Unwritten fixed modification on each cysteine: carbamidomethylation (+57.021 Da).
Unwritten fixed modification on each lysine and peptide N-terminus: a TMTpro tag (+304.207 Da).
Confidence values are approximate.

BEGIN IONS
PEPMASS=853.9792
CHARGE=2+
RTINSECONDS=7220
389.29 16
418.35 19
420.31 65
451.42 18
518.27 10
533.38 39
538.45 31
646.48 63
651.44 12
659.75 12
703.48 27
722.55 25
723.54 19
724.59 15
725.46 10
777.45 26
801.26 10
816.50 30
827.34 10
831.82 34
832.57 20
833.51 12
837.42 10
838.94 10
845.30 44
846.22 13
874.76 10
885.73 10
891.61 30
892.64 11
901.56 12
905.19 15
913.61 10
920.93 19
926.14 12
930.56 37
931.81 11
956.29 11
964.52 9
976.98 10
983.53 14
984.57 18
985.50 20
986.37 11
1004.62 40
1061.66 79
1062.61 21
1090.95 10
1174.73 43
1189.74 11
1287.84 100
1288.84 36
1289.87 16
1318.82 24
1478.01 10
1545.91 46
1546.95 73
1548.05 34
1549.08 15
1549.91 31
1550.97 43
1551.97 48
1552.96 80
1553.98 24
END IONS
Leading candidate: DLLMNLGQEITR (99%)
Elemental formula: C67[13C]7H128N18[15N]2O23S | Precursor error: +4.7 ppm | Cleavages seen: 7 of 11 | Protein: mRNA export factor GLE1 (GLE1, Q53GS7) | Taxon: Homo sapiens | Neutral mass: 1705.944 Da | Stretches of unproven order: L3-M4, G7-Q8, I10-R12
Ions assigned: 1287.84 y11; 1061.66 y9 or b7; 420.31 b1; 646.48 b3 or y5; 845.30 parent-H2O 2+; 1174.73 y10; 1004.62 b6; 533.38 b2; 930.56 y8; 1288.84 y11 13C; 891.61 b5; 816.50 y7; 703.48 y6; 777.45 b4; 1318.82 b9; 389.29 y3; 1189.74 b8; 892.64 b5 13C; 518.27 y4

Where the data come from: Organism of origin: Homo sapiens. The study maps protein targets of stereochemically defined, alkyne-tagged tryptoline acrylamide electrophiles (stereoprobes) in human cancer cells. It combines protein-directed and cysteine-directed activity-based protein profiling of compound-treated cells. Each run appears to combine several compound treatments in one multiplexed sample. Experimental condition: strain: Ramos; material: cells. Enzymatic digestion was performed using trypsin. The peptide ions were fragmented by CID. Fragments were measured at unit resolution, so match them within 0.5 m/z.